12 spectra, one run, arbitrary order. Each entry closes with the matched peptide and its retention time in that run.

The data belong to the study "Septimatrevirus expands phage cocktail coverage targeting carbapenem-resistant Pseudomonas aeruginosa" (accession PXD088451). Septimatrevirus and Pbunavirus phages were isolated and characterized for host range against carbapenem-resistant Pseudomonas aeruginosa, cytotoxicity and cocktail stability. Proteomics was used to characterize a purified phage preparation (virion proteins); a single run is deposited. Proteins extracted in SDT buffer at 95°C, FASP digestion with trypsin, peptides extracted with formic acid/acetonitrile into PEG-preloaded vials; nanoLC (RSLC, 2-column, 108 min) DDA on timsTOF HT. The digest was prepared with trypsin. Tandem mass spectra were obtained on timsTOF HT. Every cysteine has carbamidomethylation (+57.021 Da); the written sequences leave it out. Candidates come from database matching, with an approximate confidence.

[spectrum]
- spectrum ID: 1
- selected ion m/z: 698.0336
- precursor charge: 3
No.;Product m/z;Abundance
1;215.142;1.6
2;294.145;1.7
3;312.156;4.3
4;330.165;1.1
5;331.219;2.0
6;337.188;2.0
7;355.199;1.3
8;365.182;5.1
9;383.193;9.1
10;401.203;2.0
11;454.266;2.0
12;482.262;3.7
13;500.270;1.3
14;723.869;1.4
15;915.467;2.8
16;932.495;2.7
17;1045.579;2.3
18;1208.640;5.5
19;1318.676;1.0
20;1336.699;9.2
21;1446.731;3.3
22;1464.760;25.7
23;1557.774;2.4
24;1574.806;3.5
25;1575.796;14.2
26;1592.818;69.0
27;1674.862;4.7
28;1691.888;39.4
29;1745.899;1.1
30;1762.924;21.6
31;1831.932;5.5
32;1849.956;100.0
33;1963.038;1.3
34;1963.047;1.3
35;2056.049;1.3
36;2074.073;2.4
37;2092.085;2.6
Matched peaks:
331.219 → y2
932.495 → y8
1045.579 → y9
1208.640 → y10
1336.699 → y11
1464.760 → y12
1592.818 → y13
1691.888 → y14
1762.924 → y15
1849.956 → y16
1963.038 → y17
330.165 → b3
401.203 → b4
500.270 → b5
915.467 → y8-NH3
1574.806 → y13-H2O
1575.796 → y13-NH3
1674.862 → y14-NH3
1745.899 → y15-NH3
1831.932 → y16-H2O
312.156 → b3-H2O
383.193 → b4-H2O
482.262 → b5-H2O
215.142 → a2
2092.085 → parent
ID: EISAVQQQYITQVTGDRR (confidence 99%)
Eluted at 56.2 min

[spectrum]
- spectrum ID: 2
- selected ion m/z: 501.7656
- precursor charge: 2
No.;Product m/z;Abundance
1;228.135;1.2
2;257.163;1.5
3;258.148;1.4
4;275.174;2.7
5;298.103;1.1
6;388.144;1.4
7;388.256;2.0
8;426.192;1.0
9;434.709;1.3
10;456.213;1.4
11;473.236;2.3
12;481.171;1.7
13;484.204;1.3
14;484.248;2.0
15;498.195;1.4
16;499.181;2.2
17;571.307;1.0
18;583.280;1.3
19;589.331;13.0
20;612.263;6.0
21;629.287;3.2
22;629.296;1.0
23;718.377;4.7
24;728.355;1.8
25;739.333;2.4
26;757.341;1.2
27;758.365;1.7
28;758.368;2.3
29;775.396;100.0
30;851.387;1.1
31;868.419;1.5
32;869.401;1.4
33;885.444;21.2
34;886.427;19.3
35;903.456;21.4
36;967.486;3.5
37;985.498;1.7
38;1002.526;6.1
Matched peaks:
275.174 → y2
388.256 → y3
589.331 → y5
718.377 → y6
775.396 → y7
903.456 → y8
228.135 → b2
728.355 → b7
258.148 → y2-NH3
758.368 → y7-NH3
885.444 → y8-H2O
886.427 → y8-NH3
484.204 → b5-NH3
257.163 → a3
1002.526 → parent
ID: VQGESNIQK (confidence 99%)
Eluted at 21.5 min

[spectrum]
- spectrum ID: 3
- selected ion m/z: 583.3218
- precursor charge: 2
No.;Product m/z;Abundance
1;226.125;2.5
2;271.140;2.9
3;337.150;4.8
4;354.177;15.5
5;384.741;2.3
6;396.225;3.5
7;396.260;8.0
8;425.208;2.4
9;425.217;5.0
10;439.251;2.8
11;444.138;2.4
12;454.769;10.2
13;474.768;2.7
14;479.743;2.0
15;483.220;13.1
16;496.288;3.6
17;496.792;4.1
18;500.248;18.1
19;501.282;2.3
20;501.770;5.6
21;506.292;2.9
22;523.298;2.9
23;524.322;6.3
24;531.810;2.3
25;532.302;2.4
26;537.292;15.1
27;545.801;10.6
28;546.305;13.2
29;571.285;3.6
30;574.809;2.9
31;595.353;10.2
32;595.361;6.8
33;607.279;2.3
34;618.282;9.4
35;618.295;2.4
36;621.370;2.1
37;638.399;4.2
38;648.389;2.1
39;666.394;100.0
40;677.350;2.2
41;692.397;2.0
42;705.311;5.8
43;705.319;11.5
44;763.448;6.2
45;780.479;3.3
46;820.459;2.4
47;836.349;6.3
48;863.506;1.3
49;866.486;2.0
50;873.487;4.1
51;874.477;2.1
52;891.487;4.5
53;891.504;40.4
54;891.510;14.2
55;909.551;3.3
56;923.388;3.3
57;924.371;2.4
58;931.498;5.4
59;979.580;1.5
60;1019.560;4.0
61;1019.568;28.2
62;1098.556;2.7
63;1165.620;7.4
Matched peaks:
500.248 → y5
571.285 → y6
396.260 → b4
524.322 → b5
595.353 → b6
666.394 → b7
763.448 → b8
891.504 → b9
1019.560 → b10
545.801 → b11^2
483.220 → y5-NH3
648.389 → b7-H2O
873.487 → b9-H2O
874.477 → b9-NH3
501.282 → b10-H2O^2
501.770 → b10-NH3^2
537.292 → b11-NH3^2
638.399 → a7
863.506 → a9
574.809 → parent-NH3^2
271.140 → internal-QAA
354.177 → internal-PQQ
396.225 → internal-PAVQ
425.217 → internal-APQQ
546.305 → b11^2 isotope
ID: KPAVQAAPQQAG (confidence 99%)
Eluted at 26.3 min

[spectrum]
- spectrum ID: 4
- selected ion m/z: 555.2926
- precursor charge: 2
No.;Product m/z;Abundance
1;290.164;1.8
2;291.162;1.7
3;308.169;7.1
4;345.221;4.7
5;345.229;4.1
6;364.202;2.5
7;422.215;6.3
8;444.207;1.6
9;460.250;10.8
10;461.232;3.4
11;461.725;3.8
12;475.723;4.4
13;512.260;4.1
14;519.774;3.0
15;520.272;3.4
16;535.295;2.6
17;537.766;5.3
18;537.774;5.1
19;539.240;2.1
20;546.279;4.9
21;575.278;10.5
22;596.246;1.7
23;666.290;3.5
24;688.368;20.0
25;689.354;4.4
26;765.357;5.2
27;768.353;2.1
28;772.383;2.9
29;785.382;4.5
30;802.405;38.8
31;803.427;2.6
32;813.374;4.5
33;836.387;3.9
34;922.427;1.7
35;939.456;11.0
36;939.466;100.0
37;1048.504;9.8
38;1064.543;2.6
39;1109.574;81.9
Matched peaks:
345.221 → y3
460.250 → y4
575.278 → y5
688.368 → y6
802.405 → y7
939.466 → y8
519.774 → y9^2
308.169 → b3
422.215 → b4
535.295 → b5
765.357 → b7
836.387 → b8
785.382 → y7-NH3
922.427 → y8-NH3
461.232 → y8-H2O^2
461.725 → y8-NH3^2
290.164 → b3-H2O
546.279 → parent-H2O^2
1109.574 → parent
520.272 → y9^2 isotope
ID: AVHNLDDAVR (confidence 99%)
Eluted at 32.3 min

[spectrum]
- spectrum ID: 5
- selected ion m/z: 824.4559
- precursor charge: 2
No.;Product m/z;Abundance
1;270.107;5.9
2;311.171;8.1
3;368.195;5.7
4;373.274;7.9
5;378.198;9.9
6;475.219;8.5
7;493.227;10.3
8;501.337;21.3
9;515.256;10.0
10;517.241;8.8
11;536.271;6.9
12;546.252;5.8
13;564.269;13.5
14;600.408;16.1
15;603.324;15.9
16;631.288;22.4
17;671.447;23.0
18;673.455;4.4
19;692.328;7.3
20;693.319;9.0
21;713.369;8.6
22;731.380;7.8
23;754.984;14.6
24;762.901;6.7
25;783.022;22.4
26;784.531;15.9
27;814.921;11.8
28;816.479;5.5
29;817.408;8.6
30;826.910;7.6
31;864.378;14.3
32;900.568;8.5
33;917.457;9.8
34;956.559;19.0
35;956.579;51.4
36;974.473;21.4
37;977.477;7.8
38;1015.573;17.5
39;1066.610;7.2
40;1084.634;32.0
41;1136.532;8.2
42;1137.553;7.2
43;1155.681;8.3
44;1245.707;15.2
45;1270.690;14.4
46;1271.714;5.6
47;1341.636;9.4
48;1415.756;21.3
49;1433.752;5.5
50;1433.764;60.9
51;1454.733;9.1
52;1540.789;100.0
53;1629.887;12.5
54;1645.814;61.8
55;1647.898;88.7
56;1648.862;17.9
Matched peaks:
373.274 → y3
501.337 → y4
600.408 → y5
671.447 → y6
784.531 → y7
956.579 → y9
1084.634 → y10
1155.681 → y11
1270.690 → y12
1433.764 → y13
378.198 → b3
493.227 → b4
564.269 → b5
692.328 → b6
864.378 → b8
977.477 → b9
1066.610 → y10-H2O
1415.756 → y13-H2O
475.219 → b4-H2O
546.252 → b5-H2O
536.271 → a5
1647.898 → parent
ID: TLYDAQGDLAVQIIK (confidence 99%)
Eluted at 74.7 min

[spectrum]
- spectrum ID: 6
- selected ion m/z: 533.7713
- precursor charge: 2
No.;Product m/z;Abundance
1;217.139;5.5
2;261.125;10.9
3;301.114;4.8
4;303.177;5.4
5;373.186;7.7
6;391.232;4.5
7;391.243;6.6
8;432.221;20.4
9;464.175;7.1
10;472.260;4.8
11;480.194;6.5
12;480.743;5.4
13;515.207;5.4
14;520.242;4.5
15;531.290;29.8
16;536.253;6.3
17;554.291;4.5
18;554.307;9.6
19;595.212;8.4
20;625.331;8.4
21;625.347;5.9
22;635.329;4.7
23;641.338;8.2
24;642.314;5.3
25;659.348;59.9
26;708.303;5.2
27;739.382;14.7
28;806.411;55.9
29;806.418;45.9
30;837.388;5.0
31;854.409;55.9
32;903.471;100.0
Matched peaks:
303.177 → y2
432.221 → y3
531.290 → y4
659.348 → y5
806.418 → y6
903.471 → y7
261.125 → b2
536.253 → b4
641.338 → y5-H2O
373.186 → internal-PFQ
472.260 → internal-PFQV
ID: YPFQVEQR (confidence 99%)
Eluted at 47.8 min

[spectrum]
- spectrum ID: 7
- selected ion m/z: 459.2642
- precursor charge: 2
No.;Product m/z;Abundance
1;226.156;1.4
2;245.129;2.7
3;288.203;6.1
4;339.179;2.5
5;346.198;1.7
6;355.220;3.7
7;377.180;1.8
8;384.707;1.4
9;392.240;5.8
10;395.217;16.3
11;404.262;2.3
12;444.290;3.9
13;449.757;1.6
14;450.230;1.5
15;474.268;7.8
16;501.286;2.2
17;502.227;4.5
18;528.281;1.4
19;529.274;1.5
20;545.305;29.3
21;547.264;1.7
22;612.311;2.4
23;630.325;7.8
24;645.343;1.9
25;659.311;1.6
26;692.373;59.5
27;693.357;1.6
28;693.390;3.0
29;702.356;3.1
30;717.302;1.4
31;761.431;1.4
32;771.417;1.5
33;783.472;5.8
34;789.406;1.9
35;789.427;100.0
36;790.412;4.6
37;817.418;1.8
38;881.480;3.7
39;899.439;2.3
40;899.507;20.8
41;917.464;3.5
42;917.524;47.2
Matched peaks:
288.203 → y2
474.268 → y4
545.305 → y5
692.373 → y6
789.427 → y7
395.217 → y7^2
226.156 → b2
501.286 → b5
630.325 → b6
528.281 → y5-NH3
771.417 → y7-H2O
612.311 → b6-H2O
917.524 → parent
245.129 → internal-PF
502.227 → internal-PFAGE
ID: KPFAGEIR (confidence 99%)
Eluted at 32.3 min

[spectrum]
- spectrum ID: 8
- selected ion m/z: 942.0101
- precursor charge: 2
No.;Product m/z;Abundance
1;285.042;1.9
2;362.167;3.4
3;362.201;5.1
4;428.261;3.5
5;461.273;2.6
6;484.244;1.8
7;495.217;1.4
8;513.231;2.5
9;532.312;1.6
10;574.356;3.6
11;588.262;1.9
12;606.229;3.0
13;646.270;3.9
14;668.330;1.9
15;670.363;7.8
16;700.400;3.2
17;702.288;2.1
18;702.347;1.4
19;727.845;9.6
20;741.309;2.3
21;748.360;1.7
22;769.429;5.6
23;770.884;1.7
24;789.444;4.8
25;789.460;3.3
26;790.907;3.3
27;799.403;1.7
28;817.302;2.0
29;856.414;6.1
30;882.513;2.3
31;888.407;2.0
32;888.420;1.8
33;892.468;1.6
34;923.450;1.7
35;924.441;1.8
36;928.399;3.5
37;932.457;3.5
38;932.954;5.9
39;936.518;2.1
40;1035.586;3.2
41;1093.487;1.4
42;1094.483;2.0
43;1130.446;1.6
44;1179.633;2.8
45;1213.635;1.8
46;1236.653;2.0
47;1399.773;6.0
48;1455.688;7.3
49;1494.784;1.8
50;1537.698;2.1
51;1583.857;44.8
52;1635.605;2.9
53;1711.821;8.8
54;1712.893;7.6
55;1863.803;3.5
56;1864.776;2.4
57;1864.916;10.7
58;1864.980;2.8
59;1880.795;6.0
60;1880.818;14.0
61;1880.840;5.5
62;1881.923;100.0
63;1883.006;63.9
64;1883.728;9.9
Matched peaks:
428.261 → y4
670.363 → y7
769.429 → y8
882.513 → y9
1399.773 → y14
1583.857 → y16
1712.893 → y17
892.468 → y18^2
484.244 → b5
668.330 → b7
888.407 → b9
1213.635 → b12
1883.006 → parent
ID: VAEPSPSGYLIVGANPVGR (confidence 99%)
Eluted at 69.4 min

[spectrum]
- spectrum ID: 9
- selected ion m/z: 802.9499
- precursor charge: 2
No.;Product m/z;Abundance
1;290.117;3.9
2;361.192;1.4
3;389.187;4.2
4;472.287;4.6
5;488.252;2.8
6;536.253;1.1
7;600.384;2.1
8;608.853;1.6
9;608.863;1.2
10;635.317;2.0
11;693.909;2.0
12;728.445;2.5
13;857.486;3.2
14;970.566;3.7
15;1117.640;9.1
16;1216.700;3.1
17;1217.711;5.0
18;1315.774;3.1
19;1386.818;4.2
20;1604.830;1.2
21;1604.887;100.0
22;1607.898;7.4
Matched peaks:
472.287 → y4
600.384 → y5
728.445 → y6
857.486 → y7
970.566 → y8
1117.640 → y9
1216.700 → y10
608.853 → y10^2
1315.774 → y11
1386.818 → y12
693.909 → y12^2
290.117 → b3
389.187 → b4
488.252 → b5
635.317 → b6
361.192 → a4
1604.887 → parent
ID: SMAVVFIEQKPVTR (confidence 99%)
Eluted at 61.1 min

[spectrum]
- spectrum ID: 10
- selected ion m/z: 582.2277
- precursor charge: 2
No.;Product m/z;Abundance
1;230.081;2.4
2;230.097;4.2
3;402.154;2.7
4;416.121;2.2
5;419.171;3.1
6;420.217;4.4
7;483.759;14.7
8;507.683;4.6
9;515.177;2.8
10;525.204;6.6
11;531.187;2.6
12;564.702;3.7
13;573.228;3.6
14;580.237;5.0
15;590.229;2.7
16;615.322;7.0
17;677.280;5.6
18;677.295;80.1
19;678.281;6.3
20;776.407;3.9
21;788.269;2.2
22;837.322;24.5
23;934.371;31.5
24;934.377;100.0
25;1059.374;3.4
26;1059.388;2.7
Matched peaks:
420.217 → y4
580.237 → y5
677.295 → y6
837.322 → y7
419.171 → y7^2
934.377 → y8
525.204 → y9^2
230.081 → b2
573.228 → parent-H2O^2
515.177 → internal-PCPC
531.187 → internal-PCGSE
ID: NDPCPCGSEK (confidence 99%)
Eluted at 19.9 min

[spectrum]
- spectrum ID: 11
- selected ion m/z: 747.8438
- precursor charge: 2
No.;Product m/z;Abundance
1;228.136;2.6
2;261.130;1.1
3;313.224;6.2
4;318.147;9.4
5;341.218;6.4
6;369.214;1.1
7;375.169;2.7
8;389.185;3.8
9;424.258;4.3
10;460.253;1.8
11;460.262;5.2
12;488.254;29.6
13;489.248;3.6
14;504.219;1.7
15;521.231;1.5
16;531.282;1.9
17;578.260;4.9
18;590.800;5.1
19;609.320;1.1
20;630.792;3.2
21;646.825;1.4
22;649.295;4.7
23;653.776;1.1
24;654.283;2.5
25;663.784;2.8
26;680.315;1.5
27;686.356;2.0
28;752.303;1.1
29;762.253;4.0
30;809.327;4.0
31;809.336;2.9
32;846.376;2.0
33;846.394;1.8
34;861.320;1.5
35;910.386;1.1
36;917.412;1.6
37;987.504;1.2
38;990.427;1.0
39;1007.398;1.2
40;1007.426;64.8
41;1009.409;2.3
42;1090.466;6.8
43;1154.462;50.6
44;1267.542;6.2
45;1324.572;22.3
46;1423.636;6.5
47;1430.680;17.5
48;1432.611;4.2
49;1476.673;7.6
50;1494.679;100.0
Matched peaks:
521.231 → y4
578.260 → y5
649.295 → y6
809.327 → y7
910.386 → y8
1007.426 → y9
504.219 → y9^2
1154.462 → y10
1267.542 → y11
1324.572 → y12
1423.636 → y13
228.136 → b3
341.218 → b4
488.254 → b5
686.356 → b7
846.394 → b8
917.412 → b9
1090.466 → y10-CH4SO
653.776 → y12-H2O^2
654.283 → y12-NH3^2
424.258 → b5-CH4SO
313.224 → a4
1494.679 → parent
318.147 → internal-GIM[+15.9949]
ID: AVGIM[+15.9949]PTCAGCDVK (confidence 99%)
Eluted at 44.1 min

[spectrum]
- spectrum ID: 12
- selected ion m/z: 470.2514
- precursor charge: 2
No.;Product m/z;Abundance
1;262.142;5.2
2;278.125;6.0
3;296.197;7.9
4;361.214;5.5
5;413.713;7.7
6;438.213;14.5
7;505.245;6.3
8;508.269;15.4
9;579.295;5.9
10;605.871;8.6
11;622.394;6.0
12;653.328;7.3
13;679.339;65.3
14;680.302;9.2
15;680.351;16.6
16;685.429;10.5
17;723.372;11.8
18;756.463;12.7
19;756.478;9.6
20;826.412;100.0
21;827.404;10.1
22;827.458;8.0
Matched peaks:
262.142 → y2
361.214 → y3
508.269 → y4
679.339 → y6
826.412 → y7
413.713 → y7^2
579.295 → b5
ID: IFGNFVDK (confidence 99%)
Eluted at 56.2 min